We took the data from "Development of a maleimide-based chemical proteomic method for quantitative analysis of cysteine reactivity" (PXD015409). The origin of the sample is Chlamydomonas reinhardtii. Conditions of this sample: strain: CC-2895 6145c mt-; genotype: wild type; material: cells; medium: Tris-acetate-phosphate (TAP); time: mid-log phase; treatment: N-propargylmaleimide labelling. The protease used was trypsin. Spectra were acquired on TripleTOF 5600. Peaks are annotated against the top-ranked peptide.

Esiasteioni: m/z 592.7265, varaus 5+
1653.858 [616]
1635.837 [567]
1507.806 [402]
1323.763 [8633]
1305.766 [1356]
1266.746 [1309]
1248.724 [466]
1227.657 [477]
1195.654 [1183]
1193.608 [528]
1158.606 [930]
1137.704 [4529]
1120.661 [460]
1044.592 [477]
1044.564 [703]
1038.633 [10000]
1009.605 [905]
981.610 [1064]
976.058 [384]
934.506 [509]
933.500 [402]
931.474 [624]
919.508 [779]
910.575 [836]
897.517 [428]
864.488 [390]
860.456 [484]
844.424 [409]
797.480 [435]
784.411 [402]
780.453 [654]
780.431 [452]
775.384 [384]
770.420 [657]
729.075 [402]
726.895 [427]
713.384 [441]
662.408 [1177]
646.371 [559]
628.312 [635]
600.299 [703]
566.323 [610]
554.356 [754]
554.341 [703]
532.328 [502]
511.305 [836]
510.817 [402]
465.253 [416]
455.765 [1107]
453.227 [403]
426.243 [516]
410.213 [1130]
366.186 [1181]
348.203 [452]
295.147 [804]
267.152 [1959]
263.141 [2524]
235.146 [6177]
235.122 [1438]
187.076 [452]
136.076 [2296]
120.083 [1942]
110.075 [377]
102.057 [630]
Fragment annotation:
1038.633 → y10
1323.763 → y13
235.146 → a2
1137.704 → y11
263.141 → b2
136.076 → immonium Y
267.152 → internal FF-CO
120.083 → immonium F
235.122 → internal PH
1305.766 → y13-H2O
1266.746 → y12
366.186 → internal FFA
410.213 → b3
981.610 → y9
511.305 → y10-NH3^2+
910.575 → y8
295.147 → internal FF
919.508 → y18^2+
554.341 → y5
1044.564 → y20^2+
770.420 → y15^2+
780.453 → y7-NH3
628.312 → b5
102.057 → immonium E
1653.858 → y16
1635.837 → y16-H2O
646.371 → internal PHIAIN
1193.608 → b10
532.328 → internal PHIAI
1248.724 → y12-H2O
1120.661 → y11-NH3
797.480 → y7
726.895 → y14^2+
465.253 → internal VFFA
453.227 → internal AFPH
510.817 → y10-H2O^2+
729.075 → y21^3+
1507.806 → b13
775.384 → b6
976.058 → y19^2+
110.075 → immonium H
Potential peptides: {"YVFFAFPHIAINSEGEVGAISRPGRPK": "high"}
Monoisotopic mass: 2958.5504 Da
Protein: Low-CO2 inducible protein LCIC (LciC, Q75NZ1)
Residues: 172-198
Protein's organism: Chlamydomonas reinhardtii
Measured neutral mass: 2958.596 Da